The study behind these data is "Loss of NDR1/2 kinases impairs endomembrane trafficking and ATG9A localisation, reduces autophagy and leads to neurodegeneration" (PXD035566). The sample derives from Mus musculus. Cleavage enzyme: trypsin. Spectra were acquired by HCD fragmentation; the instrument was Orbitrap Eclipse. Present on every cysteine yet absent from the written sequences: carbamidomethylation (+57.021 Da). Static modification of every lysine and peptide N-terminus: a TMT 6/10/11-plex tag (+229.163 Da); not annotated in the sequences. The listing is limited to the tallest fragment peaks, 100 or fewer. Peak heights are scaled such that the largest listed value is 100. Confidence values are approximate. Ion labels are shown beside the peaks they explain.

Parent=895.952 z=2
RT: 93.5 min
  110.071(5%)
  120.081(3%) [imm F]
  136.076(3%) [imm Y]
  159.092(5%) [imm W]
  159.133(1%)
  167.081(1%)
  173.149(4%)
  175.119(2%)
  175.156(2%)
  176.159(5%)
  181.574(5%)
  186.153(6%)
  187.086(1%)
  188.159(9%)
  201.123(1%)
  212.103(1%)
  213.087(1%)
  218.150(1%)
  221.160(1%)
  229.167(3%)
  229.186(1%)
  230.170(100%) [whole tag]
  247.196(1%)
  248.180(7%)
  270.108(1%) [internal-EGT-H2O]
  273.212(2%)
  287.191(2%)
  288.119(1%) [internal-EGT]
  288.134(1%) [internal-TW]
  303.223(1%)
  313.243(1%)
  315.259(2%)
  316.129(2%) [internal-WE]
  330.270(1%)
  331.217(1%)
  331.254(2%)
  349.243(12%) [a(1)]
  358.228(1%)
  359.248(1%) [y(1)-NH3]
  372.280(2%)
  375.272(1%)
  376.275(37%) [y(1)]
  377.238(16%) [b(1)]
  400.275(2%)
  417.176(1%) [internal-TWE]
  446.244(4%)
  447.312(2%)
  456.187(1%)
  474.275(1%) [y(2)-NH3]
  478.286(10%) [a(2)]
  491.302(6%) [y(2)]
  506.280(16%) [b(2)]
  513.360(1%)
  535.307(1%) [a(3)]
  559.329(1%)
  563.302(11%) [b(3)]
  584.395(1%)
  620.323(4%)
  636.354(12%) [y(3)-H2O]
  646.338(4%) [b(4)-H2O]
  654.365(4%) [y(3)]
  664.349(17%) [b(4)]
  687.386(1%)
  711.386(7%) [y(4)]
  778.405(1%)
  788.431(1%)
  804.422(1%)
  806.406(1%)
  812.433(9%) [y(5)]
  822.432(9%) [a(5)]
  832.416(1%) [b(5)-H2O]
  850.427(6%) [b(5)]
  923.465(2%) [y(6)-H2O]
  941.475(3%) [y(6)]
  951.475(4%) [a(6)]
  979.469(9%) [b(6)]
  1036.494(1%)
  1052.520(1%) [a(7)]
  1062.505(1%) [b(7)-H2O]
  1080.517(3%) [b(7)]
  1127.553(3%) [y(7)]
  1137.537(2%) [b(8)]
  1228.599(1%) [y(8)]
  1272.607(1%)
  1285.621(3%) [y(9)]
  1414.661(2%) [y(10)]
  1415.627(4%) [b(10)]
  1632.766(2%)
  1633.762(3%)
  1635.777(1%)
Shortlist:
1. FEGTWETGYDK (secure, 99%)
Formula: C77[13C]8H121N15[15N]2O25
Calculated monoisotopic mass: 1789.8929 Da
Share of listed intensity explained: 76%
Species: Mus musculus
Observed mass: 1789.889 Da
Order taken from the database: none